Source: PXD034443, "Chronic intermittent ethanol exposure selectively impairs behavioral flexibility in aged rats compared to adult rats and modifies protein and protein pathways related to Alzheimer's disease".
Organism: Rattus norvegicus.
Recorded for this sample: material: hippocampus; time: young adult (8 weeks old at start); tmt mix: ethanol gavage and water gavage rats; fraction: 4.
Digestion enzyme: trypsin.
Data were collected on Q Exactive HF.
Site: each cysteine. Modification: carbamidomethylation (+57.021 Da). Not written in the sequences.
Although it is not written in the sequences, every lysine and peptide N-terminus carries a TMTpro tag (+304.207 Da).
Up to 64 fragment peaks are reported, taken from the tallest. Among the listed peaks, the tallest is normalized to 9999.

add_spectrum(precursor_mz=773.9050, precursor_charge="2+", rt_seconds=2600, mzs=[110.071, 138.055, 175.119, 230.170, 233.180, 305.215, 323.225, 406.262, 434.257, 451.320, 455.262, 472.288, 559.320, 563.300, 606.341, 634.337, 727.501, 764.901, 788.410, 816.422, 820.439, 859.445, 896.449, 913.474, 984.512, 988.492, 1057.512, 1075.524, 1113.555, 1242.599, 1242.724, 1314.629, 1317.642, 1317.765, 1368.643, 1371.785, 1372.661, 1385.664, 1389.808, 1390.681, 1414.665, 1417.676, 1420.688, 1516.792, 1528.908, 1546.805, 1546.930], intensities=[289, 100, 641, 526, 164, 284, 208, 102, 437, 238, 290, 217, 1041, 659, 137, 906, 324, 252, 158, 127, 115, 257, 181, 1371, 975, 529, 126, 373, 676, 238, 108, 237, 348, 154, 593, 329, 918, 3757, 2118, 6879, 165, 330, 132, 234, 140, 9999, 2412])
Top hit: EEAPGAESPSLR (prob. 0.99)
PTMs: only the fixed ones
Elemental formula: C59[13C]7H108N16[15N]2O24
Theoretical neutral mass: 1545.7959 Da
Error: -0.3 ppm
Bond coverage: 9 of 11
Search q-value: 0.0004
From protein: Transmembrane and ubiquitin-like domain-containing protein 1 (Tmub1, Q53AQ4)
Location: 64-75
Organism: Rattus norvegicus
Neutral mass: 1545.795 Da
Residues whose order the peaks leave open: P9-L11
Ion assignments:
y1 +R	175.119
y4 +PSL	472.288
y5 +S	559.320
y8 +GAE	816.422
y9 +P	913.474
y10 +A	984.512
y11 +E	1113.555
b1 +E	434.257
b2 +E	563.300
b3 +A	634.337
b5 +PG	788.410
b6 +A	859.445
b7 +E	988.492
b8 +S	1075.524
y4-NH3	455.262
y9-NH3	896.449
b8-H2O	1057.512
a1	406.262
a3	606.341
p-H2O 2+	764.901
p	1546.805
tag ion	305.215